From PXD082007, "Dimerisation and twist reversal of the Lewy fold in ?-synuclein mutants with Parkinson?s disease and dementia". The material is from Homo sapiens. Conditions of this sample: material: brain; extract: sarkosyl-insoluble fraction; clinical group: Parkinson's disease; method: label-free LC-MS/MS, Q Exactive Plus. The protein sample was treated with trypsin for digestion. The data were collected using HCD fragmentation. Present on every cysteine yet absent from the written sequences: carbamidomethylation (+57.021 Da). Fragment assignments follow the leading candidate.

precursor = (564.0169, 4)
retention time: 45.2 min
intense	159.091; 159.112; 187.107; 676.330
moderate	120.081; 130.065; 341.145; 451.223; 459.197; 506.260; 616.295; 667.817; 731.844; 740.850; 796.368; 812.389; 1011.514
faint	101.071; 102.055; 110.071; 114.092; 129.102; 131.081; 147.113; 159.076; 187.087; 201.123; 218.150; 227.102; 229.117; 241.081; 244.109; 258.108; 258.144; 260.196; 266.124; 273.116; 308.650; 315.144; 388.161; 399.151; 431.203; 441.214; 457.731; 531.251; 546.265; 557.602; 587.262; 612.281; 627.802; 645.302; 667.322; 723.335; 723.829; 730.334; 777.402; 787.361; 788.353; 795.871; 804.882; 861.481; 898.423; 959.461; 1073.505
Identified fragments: imm(Q) at 101.071; imm(E) at 102.055; imm(H) at 110.071; y1-H2O at 129.102; y2++ at 131.081; y1 at 147.113; internal AS at 159.076; imm(W) at 159.091; a2 at 159.112; b2 at 187.107; internal EP at 227.102; internal GW at 244.109; internal QE at 258.108; b3 at 258.144; internal WQ at 315.144; internal PEN at 341.145; internal SGGW at 388.161; y11+++ at 451.223; y7++ at 457.731; y8++ at 506.260; y10++ at 627.802; b7 at 645.302; y11-H2O++ at 667.322; y11-NH3++ at 667.817; y11++ at 676.330; y12-H2O++ at 731.844; y12++ at 740.850; y6 at 777.402; y13-H2O++ at 795.871; y13-NH3++ at 796.368; y13++ at 804.882; y8 at 1011.514
Top hit: SVASGGWQEPENPHTQRMNK 99%
Mods: none
Molecular formula: C94H145N31O32S
Matched intensity: 69%
Backbone bonds with an ion: 11 of 19
Protein: Dynactin subunit 4 (DCTN4, Q9UJW0)
Location: 127-146
Organism: Homo sapiens
Measured neutral mass: 2252.038 Da
Residues whose order the peaks leave open: S1-V2, S4-W7, E11-N12, T15-M18